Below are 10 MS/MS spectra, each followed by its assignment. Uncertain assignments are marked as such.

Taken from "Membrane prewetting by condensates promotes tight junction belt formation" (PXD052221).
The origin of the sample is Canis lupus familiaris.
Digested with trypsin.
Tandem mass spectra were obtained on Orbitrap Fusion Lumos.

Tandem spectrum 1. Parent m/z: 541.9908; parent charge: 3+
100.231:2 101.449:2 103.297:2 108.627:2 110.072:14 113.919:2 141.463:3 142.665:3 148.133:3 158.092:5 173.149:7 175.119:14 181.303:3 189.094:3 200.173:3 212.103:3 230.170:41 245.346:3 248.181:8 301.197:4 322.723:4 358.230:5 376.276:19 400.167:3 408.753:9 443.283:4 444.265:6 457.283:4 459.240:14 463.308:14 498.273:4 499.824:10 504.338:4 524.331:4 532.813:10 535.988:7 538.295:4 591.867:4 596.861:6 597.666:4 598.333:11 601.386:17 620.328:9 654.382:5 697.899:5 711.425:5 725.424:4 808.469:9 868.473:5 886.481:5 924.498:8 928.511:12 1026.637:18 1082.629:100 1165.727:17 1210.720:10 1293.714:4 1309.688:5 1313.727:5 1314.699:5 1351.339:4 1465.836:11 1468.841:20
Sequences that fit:
  (+229.16)-NDK(+229.16)PLPSPAAR, 99%
Assignments: y1-NH3 (158.092), y1 (175.119), whole tag (230.170), b3^2+ (408.753), b4^2+ (457.283), b2 (459.240), precursor-H2O^3+ (535.988), b7-H2O^2+ (596.861), y6 (598.333), b8^2+ (654.382), b10^2+ (725.424), y8 (808.469), b5 (1026.637), y9 (1165.727), b7 (1210.720)

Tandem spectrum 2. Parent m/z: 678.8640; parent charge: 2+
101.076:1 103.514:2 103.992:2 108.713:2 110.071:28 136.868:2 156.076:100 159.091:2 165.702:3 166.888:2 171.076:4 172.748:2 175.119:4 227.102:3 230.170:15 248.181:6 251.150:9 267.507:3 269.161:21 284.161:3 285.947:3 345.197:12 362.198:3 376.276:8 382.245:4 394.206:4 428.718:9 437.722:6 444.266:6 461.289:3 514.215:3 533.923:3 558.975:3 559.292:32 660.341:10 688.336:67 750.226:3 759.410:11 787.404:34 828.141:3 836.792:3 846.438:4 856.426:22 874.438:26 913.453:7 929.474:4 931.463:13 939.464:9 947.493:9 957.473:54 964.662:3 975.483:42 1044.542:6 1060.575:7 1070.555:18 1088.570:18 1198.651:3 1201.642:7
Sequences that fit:
  (+229.16)-DVDEVSTLLH, 99%
Assignments: H immonium (110.071), y1 (156.076), whole tag (230.170), y2-H2O (251.150), y2 (269.161), b1 (345.197), y3 (382.245), b2 (444.266), b3 (559.292), a4 (660.341), b4 (688.336), a5 (759.410), b5 (787.404), a6 (846.438), b6-H2O (856.426), b6 (874.438), y8 (913.453), a7 (947.493), b7-H2O (957.473), b7 (975.483), a8 (1060.575), b8-H2O (1070.555), b8 (1088.570), b9 (1201.642)

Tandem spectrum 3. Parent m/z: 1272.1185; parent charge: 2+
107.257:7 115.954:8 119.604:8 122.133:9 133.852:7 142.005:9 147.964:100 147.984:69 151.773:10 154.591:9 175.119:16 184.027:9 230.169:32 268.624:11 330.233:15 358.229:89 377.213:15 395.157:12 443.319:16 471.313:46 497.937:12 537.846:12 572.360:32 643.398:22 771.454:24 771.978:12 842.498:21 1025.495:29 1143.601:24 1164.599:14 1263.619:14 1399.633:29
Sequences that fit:
  (+229.16)-QITAQAWDGTTDYQVEETTR via the M+1 peak, 99%
Assignments: y1 (175.119), whole tag (230.169), a1 (330.233), b1 (358.229), y3 (377.213), a2 (443.319), b2 (471.313), b3 (572.360), b4 (643.398), b5 (771.454), b6 (842.498), y8 (1025.495), b8 (1143.601), y12 (1399.633)

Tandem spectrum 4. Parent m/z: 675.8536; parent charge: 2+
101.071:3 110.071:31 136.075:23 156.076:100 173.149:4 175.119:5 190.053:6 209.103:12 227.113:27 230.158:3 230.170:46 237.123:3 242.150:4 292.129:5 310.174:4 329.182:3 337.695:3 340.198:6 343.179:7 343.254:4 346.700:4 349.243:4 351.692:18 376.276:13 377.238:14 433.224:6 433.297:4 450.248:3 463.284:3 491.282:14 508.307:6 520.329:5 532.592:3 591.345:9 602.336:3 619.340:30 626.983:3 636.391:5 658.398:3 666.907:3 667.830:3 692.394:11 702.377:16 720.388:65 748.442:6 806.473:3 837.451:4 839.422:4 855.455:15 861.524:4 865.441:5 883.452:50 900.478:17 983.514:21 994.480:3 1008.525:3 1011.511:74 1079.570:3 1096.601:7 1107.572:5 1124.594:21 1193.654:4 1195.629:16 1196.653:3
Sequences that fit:
  (+229.16)-FNQTYQLAH, 99%
Assignments: Q immonium (101.071), H immonium (110.071), Y immonium (136.075), y1 (156.076), y2-H2O (209.103), y2 (227.113), whole tag (230.170), int. QL (242.150), int. YQ (292.129), y3 (340.198), a1 (349.243), b1 (377.238), y4-H2O (450.248), a2 (463.284), b2 (491.282), a3 (591.345), b3 (619.340), a4 (692.394), b4-H2O (702.377), b4 (720.388), a5 (855.455), b5-H2O (865.441), b5 (883.452), a6 (983.514), b6-NH3 (994.480), b6 (1011.511), a7 (1096.601), b7-NH3 (1107.572), b7 (1124.594), b8 (1195.629)

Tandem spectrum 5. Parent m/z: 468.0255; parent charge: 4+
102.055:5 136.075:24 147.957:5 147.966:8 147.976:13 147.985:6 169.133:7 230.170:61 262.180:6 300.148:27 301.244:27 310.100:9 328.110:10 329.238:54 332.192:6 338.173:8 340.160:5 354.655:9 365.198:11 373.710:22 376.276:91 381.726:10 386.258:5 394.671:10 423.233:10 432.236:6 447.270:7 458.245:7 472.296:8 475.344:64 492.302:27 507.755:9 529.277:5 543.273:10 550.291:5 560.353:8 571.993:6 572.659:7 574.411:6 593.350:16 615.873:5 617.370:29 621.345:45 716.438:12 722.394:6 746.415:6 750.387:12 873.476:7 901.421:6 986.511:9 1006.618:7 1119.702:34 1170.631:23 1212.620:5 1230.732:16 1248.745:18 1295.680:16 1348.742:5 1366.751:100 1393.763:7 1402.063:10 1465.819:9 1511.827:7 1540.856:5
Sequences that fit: unassigned

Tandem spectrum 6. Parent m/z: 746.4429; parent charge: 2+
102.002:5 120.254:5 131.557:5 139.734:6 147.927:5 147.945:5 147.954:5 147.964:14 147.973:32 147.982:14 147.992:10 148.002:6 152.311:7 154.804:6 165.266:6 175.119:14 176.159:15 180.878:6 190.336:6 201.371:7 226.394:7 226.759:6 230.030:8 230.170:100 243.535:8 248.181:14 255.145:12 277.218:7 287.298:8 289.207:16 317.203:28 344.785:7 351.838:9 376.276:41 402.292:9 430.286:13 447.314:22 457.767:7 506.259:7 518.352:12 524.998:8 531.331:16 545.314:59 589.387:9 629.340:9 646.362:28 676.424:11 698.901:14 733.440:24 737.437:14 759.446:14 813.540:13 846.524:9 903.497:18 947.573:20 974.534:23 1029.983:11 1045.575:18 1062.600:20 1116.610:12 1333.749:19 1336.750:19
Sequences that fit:
  (+229.16)-SIDTLGSAAAK(+229.16), 99%
Assignments: whole tag (230.170), a1 (289.207), b1 (317.203), y1 (376.276), a2 (402.292), b2 (430.286), y2 (447.314), y3 (518.352), b3 (545.314), y4 (589.387), b4 (646.362), y5 (676.424), y6 (733.440), precursor-H2O^2+ (737.437), b5 (759.446), y7 (846.524), b7 (903.497), y8 (947.573), b8 (974.534), b9 (1045.575), y9 (1062.600), b10 (1116.610)

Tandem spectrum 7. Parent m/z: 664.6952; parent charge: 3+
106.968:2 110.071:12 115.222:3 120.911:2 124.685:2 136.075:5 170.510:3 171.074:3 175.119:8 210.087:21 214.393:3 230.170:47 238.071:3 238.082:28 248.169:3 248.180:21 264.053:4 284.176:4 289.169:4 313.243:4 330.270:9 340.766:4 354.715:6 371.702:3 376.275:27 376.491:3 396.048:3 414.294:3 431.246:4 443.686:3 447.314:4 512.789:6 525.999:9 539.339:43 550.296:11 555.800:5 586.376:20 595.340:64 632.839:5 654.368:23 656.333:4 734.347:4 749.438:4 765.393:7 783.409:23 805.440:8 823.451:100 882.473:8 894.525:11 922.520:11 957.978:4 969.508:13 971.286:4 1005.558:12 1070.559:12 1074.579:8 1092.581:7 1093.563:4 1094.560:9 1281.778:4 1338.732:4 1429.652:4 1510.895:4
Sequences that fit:
  (+229.16)-HK(+100.02)LDVTSVEDYK(+229.16), 90%
Assignments: H immonium (110.071), Y immonium (136.075), whole tag (230.170), b2-H2O^2+ (289.169), b3^2+ (354.715), y1 (376.275), y2 (539.339), b7^2+ (555.800), b2 (595.340), y3 (654.368), y4-H2O (765.393), y4 (783.409), b4-H2O (805.440), b4 (823.451), y5 (882.473), a5 (894.525), b5 (922.520), y6 (969.508), b6-H2O (1005.558), y7 (1070.559), b7-H2O (1092.581), b7-NH3 (1093.563)

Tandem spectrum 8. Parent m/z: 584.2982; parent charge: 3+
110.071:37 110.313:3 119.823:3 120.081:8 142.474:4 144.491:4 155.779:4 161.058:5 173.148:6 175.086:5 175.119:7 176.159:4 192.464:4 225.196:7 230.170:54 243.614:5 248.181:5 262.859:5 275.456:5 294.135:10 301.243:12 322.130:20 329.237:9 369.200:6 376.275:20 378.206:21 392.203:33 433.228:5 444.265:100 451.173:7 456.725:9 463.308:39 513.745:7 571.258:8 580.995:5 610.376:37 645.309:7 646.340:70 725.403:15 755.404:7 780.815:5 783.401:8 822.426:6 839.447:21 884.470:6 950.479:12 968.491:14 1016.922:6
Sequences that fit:
  (+229.16)-VDW(+15.99)HENDFSK(+229.16), 75%
Assignments: H immonium (110.071), F immonium (120.081), whole tag (230.170), a1 (301.243), b1 (329.237), y1 (376.275), b4^2+ (392.203), b2 (444.265), b5^2+ (456.725), y2 (463.308), b6^2+ (513.745), b7^2+ (571.258), y3 (610.376), y8-H2O^2+ (645.309), b3 (646.340), y4 (725.403), a4 (755.404), b4 (783.401), y5-NH3 (822.426), y5 (839.447), y6-H2O (950.479), y6 (968.491)

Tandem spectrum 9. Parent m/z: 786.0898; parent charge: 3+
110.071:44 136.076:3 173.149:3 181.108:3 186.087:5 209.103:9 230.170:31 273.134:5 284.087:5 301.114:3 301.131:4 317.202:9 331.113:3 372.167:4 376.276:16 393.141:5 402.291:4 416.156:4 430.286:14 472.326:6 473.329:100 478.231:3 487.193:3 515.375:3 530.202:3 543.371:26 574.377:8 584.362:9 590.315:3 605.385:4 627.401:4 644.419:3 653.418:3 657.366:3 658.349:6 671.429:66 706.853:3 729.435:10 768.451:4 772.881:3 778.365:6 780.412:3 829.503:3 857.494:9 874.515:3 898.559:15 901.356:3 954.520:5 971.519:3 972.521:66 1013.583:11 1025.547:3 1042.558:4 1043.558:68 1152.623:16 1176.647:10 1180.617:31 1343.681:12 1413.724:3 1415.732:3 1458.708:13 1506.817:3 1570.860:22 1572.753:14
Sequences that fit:
  (+229.16)-SLLEGQDAHYN(+0.98)NLPTPK(+229.16), 99%
Assignments: H immonium (110.071), Y immonium (136.076), int. AH-CO (181.108), int. GQ (186.087), int. AH (209.103), whole tag (230.170), int. HY-CO (273.134), int. GQD (301.114), int. HY (301.131), b1 (317.202), int. AHY (372.167), y1 (376.276), int. YN(+0.98)N (393.141), a2 (402.291), int. HYN(+0.98) (416.156), b2 (430.286), y2 (473.329), int. DAHY (487.193), a3 (515.375), int. HYN(+0.98)N (530.202), b3 (543.371), y3 (574.377), y4-H2O (653.418), y4 (671.429), b5 (729.435), b12-NH3^2+ (778.365), precursor-NH3^3+ (780.412), a6 (829.503), b6 (857.494), y6 (898.559), b7 (972.521), y7 (1013.583), b8-H2O (1025.547), b8 (1043.558), a9 (1152.623), y8 (1176.647), b9 (1180.617), b10 (1343.681), b11 (1458.708), b12 (1572.753)

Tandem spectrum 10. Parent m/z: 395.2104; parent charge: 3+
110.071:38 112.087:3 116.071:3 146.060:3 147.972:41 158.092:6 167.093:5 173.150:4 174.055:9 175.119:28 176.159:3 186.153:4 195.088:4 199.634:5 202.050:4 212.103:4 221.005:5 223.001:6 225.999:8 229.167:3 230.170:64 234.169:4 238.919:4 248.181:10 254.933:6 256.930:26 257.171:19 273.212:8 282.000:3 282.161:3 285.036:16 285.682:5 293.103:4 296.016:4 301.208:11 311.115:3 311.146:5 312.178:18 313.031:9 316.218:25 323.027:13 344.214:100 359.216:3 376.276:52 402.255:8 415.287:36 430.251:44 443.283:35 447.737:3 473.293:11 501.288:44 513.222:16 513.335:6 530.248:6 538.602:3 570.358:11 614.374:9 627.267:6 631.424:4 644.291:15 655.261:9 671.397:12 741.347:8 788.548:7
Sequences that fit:
  (+229.16)-NVPNW(+31.99)HR, 90%
Assignments: H immonium (110.071), R-NH3 immonium (112.087), y1-NH3 (158.092), y1 (175.119), whole tag (230.170), y2 (312.178), a1 (316.218), b1 (344.214), a2 (415.287), b2 (443.283), y3-NH3 (513.222), y3 (530.248), y4-NH3 (627.267), y4 (644.291), y5 (741.347)